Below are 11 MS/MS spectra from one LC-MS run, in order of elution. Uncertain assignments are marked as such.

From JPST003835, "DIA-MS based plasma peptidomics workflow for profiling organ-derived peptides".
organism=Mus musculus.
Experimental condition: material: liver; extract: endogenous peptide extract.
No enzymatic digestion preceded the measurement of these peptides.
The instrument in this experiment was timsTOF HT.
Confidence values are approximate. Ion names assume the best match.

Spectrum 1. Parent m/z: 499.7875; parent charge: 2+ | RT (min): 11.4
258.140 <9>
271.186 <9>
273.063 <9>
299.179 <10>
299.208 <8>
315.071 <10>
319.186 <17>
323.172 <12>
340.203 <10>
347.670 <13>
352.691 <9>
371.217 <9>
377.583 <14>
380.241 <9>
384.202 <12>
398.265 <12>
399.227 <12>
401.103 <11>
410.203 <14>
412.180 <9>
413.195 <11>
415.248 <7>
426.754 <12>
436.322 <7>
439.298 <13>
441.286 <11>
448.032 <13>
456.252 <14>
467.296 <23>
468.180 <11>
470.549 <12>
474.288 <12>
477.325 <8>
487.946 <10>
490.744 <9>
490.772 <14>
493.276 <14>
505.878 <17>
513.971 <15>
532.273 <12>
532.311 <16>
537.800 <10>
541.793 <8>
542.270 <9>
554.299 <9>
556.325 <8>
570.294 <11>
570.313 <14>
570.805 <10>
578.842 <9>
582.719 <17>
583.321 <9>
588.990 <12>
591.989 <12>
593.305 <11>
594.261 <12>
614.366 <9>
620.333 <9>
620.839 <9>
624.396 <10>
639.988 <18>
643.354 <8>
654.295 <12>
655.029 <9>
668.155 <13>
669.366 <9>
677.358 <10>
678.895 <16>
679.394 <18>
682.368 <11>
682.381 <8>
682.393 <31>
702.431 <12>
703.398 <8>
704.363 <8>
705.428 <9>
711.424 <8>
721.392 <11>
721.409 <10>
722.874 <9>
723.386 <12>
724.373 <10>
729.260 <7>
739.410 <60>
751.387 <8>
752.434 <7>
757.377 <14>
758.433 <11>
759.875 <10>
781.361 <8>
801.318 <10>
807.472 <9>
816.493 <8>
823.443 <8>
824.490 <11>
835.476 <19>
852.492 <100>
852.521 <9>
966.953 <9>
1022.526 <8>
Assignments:
ion	m/z
y5+	532.273
y8+	757.377
b3+	299.208
b5+	467.296
b7+	682.393
b8+	739.410
b9+	852.492
b9++	426.754
b8-H2O+	721.392
b9-NH3+	835.476
p-H2O++	490.772
Candidate peptides: {"KIGPASQGLQ": 0.85, "anything else": 0.15}
Modified residues: none
Mass error: +4.8 ppm
Bonds covered: 6 of 9
Organism: Mus musculus
Measured neutral mass: 997.560 Da

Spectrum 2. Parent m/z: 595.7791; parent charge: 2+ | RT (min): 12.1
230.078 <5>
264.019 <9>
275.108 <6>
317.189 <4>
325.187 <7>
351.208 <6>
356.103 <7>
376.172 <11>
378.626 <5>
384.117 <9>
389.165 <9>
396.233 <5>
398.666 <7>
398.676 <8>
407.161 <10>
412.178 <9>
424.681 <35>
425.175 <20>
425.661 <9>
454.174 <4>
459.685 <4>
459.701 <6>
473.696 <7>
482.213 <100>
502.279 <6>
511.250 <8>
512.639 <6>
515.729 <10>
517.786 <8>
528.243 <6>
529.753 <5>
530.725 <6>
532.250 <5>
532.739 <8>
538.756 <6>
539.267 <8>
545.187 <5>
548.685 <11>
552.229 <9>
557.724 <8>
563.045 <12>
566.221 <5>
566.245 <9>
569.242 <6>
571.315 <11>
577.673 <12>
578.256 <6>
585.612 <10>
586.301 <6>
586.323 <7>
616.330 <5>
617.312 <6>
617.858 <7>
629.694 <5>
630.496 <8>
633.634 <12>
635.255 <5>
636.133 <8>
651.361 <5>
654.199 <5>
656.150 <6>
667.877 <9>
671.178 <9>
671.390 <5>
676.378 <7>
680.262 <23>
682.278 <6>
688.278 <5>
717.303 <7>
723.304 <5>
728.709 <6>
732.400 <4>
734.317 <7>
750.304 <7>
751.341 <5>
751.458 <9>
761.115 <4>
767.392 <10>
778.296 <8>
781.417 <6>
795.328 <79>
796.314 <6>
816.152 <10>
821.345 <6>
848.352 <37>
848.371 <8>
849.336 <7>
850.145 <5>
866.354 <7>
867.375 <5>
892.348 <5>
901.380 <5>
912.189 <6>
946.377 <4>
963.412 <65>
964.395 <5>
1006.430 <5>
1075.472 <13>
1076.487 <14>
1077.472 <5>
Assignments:
ion	m/z
y5+	569.242
y7+	795.328
y8+	866.354
y9+	963.412
y9++	482.213
y10+	1076.487
y10++	538.756
b4+	325.187
b11+	1075.472
y6-H2O+	680.262
y7-NH3+	778.296
y7-H2O++	389.165
y8-H2O+	848.352
y8-NH3+	849.336
y8-H2O++	424.681
y8-NH3++	425.175
y9-NH3+	946.377
y9-NH3++	473.696
y10-H2O++	529.753
int DN	230.078
int PAPEH	532.250
int PEHSD	566.221
Candidate peptides: {"GGLPAPEHSDNP": 0.95}
Modified residues: none
Mass error: +6.1 ppm
Bonds covered: 6 of 11
Organism: Mus musculus
Measured neutral mass: 1189.544 Da

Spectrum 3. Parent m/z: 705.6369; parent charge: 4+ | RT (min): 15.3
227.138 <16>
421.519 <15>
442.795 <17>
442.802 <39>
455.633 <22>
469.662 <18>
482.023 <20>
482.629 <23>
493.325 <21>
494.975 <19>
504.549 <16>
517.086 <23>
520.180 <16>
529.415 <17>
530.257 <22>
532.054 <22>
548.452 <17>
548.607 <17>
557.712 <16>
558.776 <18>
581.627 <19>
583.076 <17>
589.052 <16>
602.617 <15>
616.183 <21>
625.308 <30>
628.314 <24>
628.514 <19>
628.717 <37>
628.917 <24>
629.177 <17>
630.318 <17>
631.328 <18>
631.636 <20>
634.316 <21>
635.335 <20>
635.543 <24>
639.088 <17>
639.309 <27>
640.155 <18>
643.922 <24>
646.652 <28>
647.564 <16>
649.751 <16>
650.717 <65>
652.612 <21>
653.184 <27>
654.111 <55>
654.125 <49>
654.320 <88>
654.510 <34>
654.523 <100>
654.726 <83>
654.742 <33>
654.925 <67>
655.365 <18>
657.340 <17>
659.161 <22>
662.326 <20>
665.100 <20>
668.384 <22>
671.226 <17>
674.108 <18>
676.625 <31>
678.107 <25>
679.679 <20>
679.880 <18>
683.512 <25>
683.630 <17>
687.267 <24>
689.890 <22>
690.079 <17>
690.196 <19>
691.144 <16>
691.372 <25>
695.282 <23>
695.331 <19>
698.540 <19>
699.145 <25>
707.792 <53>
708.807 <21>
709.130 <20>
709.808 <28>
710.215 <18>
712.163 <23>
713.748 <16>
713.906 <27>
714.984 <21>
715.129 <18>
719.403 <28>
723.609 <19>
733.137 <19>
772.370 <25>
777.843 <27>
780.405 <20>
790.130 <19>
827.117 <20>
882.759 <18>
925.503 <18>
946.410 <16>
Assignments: -
Candidate peptides: unknown
Measured neutral mass: 2818.518 Da

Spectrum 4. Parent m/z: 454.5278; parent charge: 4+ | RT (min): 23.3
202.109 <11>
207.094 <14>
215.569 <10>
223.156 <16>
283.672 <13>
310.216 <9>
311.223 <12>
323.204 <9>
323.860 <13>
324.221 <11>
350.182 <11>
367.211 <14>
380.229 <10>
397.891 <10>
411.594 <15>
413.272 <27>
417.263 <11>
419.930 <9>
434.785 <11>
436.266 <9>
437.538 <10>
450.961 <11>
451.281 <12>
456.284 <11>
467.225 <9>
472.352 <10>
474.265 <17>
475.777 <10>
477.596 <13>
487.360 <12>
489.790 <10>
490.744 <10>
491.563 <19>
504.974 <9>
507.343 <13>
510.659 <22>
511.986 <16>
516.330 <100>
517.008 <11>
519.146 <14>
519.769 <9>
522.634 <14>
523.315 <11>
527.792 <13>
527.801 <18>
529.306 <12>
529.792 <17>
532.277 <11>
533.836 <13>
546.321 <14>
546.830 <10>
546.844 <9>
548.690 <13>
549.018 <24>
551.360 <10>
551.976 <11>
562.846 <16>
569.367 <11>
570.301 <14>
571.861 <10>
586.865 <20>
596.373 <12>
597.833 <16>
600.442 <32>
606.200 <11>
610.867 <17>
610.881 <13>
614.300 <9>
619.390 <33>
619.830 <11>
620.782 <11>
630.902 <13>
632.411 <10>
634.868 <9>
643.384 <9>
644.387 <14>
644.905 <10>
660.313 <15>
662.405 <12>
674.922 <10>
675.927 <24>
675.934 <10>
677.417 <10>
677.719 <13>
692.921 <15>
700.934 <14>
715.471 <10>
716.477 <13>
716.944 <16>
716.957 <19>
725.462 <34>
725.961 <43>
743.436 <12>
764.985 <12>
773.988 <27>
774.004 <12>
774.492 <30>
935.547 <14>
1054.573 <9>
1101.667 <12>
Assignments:
ion	m/z
y4+	487.360
y5+	600.442
y6+	715.471
y9++	507.343
y11++	619.390
y12++	675.927
y12+++	450.961
y13++	725.462
y14++	773.988
y14+++	516.330
y11-NH3++	610.867
y13-NH3++	716.944
y14-H2O++	764.985
int DLKV	456.284
y13++ isotope	725.961
y14++ isotope	774.492
Candidate peptides: {"NGPPVIHSGIKDLKVLK": 0.99}
Modified residues: none
Mass error: +2.4 ppm
Bonds covered: 8 of 16
Organism: Mus musculus
Measured neutral mass: 1814.082 Da

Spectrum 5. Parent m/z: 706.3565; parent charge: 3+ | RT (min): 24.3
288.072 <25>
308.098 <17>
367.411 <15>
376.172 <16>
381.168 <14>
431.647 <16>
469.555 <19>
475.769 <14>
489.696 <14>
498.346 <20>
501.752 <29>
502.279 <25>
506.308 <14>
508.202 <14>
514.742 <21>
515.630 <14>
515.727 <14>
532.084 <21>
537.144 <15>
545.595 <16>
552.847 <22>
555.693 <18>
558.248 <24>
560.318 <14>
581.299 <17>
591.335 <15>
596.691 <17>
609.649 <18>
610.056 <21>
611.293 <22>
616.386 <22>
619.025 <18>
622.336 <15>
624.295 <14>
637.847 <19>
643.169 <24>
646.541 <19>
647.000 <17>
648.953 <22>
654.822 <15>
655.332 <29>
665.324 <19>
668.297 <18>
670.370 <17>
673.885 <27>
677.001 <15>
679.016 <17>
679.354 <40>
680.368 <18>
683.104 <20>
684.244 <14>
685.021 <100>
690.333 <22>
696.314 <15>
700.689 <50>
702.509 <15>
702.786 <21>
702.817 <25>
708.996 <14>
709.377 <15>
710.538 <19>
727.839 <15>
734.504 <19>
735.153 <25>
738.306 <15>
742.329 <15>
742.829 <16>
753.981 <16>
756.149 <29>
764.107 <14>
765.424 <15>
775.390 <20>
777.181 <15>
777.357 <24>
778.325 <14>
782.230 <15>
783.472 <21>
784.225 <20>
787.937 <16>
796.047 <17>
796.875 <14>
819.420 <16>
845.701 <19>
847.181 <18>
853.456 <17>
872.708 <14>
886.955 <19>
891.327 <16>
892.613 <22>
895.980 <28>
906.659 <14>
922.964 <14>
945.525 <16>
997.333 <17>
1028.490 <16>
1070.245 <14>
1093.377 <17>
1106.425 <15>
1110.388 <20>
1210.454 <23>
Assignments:
ion	m/z
y4+	498.346
y7+	945.525
y11++	670.370
y15++	895.980
b6+	778.325
b8+	1028.490
b8++	514.742
b9++	558.248
b11++	668.297
y15-H2O++	886.955
p-CH4SO+++	685.021
p-NH3+++	700.689
Candidate peptides: {"[Acetyl]-M[Oxidation]HHQSVLHSGYFHPLLR": 0.90}
Modified residues: acetylation on the N-terminus and oxidation on M1
Mass error: +2.4 ppm
Bonds covered: 7 of 16
Organism: Mus musculus
Measured neutral mass: 2116.048 Da

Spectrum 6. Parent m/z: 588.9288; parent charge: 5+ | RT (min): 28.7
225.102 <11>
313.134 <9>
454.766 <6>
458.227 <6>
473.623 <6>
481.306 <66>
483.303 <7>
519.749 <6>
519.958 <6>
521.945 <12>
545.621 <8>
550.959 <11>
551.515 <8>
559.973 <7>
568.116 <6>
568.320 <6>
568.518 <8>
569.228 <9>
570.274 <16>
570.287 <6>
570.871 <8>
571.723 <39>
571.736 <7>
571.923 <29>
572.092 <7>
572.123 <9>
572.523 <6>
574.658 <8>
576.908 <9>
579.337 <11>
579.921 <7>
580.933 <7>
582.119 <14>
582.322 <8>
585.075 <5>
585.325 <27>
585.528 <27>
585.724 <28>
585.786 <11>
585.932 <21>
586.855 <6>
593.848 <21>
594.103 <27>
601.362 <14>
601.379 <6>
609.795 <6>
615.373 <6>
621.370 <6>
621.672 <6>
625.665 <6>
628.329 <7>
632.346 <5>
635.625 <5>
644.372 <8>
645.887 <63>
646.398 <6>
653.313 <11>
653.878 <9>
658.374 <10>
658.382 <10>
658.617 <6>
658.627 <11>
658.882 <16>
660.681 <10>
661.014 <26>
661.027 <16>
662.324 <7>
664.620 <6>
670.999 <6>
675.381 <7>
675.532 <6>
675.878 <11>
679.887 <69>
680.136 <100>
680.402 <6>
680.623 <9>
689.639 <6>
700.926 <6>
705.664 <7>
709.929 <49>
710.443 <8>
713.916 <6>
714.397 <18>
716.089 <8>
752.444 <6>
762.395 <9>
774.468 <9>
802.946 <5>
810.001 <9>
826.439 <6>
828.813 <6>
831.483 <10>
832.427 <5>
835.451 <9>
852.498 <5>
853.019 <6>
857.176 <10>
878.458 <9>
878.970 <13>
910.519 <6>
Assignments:
ion	m/z
y5+	615.373
y12++	752.444
y13++	802.946
y14++	852.498
p-H2O^5	585.325
p-NH3^5	585.528
p-NH3^5 isotope	585.724
Candidate peptides: {"FVMNLIEDFKVTEKINTFRVIVRE": 0.60, "anything else": 0.40}
Measured neutral mass: 2939.608 Da

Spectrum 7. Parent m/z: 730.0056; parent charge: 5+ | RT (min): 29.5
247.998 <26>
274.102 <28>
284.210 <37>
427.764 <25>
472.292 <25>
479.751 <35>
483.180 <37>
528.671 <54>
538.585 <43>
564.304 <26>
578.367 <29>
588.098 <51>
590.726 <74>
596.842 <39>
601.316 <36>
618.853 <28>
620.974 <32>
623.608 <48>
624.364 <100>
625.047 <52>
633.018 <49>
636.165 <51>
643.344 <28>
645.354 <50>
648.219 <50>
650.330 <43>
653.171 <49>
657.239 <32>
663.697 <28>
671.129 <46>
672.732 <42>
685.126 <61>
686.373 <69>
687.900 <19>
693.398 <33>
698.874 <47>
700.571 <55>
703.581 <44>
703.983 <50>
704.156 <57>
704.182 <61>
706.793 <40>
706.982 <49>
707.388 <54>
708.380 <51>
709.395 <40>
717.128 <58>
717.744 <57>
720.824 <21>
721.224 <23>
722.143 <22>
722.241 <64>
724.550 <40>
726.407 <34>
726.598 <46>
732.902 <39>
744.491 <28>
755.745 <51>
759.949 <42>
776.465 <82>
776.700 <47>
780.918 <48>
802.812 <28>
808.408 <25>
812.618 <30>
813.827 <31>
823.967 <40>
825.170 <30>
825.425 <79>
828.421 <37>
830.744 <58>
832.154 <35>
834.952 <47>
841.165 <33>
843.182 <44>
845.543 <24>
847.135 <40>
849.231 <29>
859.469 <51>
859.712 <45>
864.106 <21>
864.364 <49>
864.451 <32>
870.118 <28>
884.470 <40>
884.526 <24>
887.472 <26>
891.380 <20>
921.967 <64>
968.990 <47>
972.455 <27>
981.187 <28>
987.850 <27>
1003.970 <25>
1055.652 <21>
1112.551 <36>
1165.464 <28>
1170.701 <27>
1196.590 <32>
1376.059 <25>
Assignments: -
Candidate peptides: unknown
Measured neutral mass: 3644.992 Da

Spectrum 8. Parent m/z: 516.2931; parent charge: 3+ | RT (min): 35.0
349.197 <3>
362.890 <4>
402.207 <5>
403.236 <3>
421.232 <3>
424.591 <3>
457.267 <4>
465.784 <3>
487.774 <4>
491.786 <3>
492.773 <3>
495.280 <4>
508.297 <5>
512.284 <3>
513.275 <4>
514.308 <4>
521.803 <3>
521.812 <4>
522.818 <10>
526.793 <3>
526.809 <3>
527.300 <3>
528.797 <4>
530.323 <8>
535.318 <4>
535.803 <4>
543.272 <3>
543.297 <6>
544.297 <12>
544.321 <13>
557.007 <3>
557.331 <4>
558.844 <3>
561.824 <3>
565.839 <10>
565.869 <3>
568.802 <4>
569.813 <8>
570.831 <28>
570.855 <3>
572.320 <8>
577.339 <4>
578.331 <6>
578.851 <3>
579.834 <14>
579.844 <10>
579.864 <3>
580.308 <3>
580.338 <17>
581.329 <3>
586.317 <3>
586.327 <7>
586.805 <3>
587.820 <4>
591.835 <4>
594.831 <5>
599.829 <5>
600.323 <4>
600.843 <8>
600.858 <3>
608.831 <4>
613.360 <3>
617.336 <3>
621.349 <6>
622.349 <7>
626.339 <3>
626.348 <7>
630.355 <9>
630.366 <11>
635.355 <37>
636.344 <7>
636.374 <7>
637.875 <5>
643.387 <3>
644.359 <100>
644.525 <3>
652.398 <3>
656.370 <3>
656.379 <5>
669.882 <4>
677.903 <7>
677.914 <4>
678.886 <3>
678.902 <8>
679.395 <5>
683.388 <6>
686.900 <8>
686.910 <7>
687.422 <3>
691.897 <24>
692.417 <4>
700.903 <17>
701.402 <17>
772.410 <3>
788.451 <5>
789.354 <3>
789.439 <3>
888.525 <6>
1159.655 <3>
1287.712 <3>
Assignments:
ion	m/z
y11++	652.398
b4+	513.275
b6+	788.451
b8++	487.774
b9++	544.321
b10++	579.834
b11+	1287.712
b11++	644.359
b12++	700.903
y11-H2O++	643.387
y12-NH3++	701.402
b9-H2O++	535.318
b9-NH3++	535.803
b10-H2O++	570.831
b11-H2O++	635.355
b12-H2O++	691.897
Candidate peptides: {"QDIRKFVSLAELQ": 0.99}
Modified residues: none
Mass error: +3.9 ppm
Bonds covered: 8 of 12
Organism: Mus musculus
Measured neutral mass: 1545.857 Da

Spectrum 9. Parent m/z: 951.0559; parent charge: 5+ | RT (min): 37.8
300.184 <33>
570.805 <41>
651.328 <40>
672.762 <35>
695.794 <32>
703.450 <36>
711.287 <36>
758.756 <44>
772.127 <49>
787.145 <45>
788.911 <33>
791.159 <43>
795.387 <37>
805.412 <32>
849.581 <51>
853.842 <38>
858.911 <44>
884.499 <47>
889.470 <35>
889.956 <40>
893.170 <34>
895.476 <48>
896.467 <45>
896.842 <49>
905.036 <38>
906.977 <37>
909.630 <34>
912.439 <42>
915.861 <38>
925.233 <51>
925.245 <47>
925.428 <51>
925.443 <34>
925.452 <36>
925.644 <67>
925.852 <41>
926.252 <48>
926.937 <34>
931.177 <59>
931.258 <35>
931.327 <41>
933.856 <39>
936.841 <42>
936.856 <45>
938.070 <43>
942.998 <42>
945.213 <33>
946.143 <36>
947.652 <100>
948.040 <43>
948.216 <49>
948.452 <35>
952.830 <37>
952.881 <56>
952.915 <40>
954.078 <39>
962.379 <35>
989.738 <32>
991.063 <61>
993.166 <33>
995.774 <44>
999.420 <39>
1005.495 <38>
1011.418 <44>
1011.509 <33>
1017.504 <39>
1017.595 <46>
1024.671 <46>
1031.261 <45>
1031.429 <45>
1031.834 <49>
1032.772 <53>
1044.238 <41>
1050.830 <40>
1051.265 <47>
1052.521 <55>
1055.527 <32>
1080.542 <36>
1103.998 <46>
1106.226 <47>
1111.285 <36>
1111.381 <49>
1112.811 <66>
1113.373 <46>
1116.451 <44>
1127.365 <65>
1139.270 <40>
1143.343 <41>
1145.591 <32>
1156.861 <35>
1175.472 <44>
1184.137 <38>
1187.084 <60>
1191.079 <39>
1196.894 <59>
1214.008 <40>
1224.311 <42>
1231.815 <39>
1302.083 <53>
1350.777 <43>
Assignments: -
Candidate peptides: unassigned
Measured neutral mass: 4750.243 Da

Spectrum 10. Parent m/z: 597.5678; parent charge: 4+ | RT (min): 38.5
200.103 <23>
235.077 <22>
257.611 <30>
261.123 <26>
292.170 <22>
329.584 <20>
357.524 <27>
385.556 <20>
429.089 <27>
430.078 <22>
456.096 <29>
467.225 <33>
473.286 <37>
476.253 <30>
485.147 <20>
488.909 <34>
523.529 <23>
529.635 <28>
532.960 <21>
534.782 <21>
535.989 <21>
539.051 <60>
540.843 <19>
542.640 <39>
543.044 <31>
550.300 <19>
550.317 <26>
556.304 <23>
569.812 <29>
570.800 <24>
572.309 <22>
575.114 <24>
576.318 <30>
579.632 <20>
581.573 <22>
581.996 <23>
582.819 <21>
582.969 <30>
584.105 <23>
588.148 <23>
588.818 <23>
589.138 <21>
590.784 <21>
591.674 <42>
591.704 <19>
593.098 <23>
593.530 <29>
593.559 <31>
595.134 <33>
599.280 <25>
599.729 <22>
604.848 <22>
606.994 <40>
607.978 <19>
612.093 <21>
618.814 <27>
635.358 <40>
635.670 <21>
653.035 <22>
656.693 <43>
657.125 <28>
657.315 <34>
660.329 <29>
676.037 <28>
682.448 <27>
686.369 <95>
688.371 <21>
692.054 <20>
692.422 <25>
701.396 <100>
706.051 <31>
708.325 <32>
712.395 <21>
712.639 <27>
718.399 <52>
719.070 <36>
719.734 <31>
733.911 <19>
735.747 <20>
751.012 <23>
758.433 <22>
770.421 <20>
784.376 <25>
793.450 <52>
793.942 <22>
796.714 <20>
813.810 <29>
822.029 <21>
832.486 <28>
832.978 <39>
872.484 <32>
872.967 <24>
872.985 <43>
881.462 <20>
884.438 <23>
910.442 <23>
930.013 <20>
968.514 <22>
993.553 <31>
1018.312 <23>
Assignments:
ion	m/z
y9++	604.848
y12++	793.450
y14++	872.484
y14+++	581.996
y18+++	718.399
y18++++	539.051
b2+	235.077
y11-H2O++	733.911
b5-CH4SO+	467.225
b8-H2O+	784.376
p-CH4SO++++	581.573
y14++ isotope	872.985
Candidate peptides: {"M[Oxidation]SPAQLGTTIYKEFEKRKML": 0.90}
Modified residues: oxidation on M1
Mass error: +1.3 ppm
Bonds covered: 4 of 19
Organism: Mus musculus
Measured neutral mass: 2386.242 Da

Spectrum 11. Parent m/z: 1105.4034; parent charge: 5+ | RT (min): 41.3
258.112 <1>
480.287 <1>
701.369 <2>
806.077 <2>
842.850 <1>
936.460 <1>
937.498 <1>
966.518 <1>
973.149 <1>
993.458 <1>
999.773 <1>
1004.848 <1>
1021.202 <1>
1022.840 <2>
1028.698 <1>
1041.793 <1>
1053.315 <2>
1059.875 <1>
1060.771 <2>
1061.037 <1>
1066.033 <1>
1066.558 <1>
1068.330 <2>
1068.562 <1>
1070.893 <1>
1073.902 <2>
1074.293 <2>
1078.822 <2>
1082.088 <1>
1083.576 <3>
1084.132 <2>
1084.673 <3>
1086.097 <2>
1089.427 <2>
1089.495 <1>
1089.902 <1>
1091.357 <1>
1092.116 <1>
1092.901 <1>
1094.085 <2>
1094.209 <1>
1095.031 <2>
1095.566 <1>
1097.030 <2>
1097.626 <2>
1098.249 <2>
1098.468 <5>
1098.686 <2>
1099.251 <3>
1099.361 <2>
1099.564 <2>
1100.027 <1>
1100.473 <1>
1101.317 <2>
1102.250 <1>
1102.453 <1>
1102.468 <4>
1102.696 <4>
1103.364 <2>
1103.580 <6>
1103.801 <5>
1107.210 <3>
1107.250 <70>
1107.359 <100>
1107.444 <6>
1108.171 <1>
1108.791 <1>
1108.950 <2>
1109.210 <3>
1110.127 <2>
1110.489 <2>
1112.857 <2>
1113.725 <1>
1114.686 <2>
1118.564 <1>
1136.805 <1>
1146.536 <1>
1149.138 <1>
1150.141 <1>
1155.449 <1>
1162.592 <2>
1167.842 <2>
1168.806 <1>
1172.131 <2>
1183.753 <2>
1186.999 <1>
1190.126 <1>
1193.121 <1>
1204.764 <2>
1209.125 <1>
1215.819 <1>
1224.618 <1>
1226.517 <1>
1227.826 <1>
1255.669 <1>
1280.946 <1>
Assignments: -
Candidate peptides: none found
Measured neutral mass: 5521.981 Da